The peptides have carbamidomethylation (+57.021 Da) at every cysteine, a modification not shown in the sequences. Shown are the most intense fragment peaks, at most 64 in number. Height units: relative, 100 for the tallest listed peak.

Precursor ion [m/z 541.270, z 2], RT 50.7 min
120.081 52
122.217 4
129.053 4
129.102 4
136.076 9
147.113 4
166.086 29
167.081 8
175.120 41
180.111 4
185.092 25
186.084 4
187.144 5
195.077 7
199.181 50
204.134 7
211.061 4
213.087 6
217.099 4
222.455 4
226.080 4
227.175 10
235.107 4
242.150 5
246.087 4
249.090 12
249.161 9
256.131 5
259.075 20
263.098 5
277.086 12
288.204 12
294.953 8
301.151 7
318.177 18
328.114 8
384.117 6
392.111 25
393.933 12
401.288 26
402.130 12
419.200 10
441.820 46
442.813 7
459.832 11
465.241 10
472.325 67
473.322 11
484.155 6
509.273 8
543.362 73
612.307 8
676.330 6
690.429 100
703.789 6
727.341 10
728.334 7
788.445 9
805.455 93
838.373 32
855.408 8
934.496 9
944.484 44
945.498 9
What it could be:
1. M(+15.99)EDFAALLR | near certain, 99%
Elemental formula: C47H76N12O15S | Monoisotopic mass: 1080.5274 Da | Share of listed intensity explained: 57% | Bonds covered: 8 of 8 | Stretches of unproven order: none
What each peak is: 120.08 -> imm. F, 175.12 -> y1, 199.18 -> LL-CO internal, 213.09 -> b2-CH4SO, 227.18 -> LL internal, 249.09 -> a2, 259.08 -> b2-H2O, 277.09 -> b2, 288.20 -> y2, 328.11 -> b3-CH4SO, 392.11 -> b3, 401.29 -> y3, 472.33 -> y4, 509.27 -> p-CH4SO(2+), 543.36 -> y5, 690.43 -> y6, 805.46 -> y7, 934.50 -> y8

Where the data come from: Biological source: Homo sapiens. Precursors were fragmented using HCD.